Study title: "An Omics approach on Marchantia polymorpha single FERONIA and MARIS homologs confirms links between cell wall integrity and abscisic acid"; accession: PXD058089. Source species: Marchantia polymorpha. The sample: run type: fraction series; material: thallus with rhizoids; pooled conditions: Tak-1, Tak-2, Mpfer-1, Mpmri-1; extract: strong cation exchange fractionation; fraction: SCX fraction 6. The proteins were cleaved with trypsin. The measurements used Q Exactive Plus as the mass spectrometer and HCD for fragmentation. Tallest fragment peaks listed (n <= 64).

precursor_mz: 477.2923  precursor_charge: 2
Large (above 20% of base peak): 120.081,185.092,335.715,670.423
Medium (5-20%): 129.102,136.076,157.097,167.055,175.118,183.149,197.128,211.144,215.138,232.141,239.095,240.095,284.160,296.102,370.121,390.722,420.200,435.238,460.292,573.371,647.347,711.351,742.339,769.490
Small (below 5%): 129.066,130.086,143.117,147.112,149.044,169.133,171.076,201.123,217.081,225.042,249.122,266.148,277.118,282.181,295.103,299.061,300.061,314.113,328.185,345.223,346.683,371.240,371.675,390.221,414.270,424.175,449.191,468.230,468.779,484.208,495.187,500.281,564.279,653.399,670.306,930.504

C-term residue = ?
R, arginine.

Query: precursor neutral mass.
952.570 Da, i.e. (m/z − 1.00728) × 2.

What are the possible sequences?
  SPVPLALTR (firm, 99%)

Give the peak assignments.
670.423 is y6 | 185.092 is b2 | 335.715 is y6^2+ | 157.097 is a2 | 183.149 is int PL-28 | 284.160 is b3 | 215.138 is int LT | 769.490 is y7 | 175.118 is y1 | 197.128 is int PV | 573.371 is y5 | 211.144 is int PL | 169.133 is int PV-28 | 653.399 is y6-17 | 468.779 is precursor-17^2+ | 266.148 is b3-18 | 371.240 is y3-18 | 282.181 is int PLA